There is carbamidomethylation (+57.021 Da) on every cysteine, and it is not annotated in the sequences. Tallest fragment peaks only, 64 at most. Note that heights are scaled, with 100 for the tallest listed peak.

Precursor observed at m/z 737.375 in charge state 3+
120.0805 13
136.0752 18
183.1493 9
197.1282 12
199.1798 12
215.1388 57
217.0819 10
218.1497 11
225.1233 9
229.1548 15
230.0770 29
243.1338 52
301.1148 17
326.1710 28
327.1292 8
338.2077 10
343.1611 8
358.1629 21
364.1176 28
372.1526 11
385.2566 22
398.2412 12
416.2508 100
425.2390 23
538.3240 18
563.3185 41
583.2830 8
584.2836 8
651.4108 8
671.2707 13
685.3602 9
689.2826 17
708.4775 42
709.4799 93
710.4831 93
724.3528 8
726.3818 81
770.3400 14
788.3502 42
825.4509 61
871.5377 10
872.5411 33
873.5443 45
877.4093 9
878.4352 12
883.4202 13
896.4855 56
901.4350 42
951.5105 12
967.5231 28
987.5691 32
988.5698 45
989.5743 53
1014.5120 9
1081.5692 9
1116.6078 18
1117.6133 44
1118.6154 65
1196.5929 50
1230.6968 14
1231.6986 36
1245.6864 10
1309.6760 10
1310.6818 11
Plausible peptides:
#1 SEM[Oxidation]PLDVLIN[Deamidated]NAAVYFPTAK, probability 85%
#2 SEM[Oxidation]PLDVLINN[Deamidated]AAVYFPTAK, probability 15%
These differ only in where the modification sits.
Monoisotopic mass: 2209.0977 Da | Explained intensity: 46% | Cleavages seen: 14 of 19 | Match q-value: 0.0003 | Neutral mass: 2209.103 Da
Peaks accounted for, taking the likeliest candidate:
Imm-F 120.0805
Imm-Y 136.0752
b2 217.0819
y2 218.1497
N[Deamidated]NA internal 301.1148
PLD internal 326.1710
IN[Deamidated]N internal 343.1611
b3 364.1176
N[Deamidated]NAA internal 372.1526
y4-H2O 398.2412
y4 416.2508
PLDV internal 425.2390
PLDVL internal 538.3240
y5 563.3185
PLDVLI internal 651.4108
b6-H2O 671.2707
b6 689.2826
b7-CH4SO 724.3528
y6 726.3818
b7-H2O 770.3400
b7 788.3502
y7 825.4509
b8-H2O 883.4202
y8 896.4855
b8 901.4350
y9 967.5231
b9 1014.5120
y10 1081.5692
y11 1196.5929
y12 1309.6760
y12 iso1 1310.6818

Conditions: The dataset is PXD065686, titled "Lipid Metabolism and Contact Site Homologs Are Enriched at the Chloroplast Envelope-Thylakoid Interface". Sample organism: Lathyrus oleraceus. Experimental condition: material: chloroplast membrane fraction; extract: sucrose gradient membrane fraction, in-gel tryptic digest. Protein cleavage by trypsin. The data come from Orbitrap Eclipse.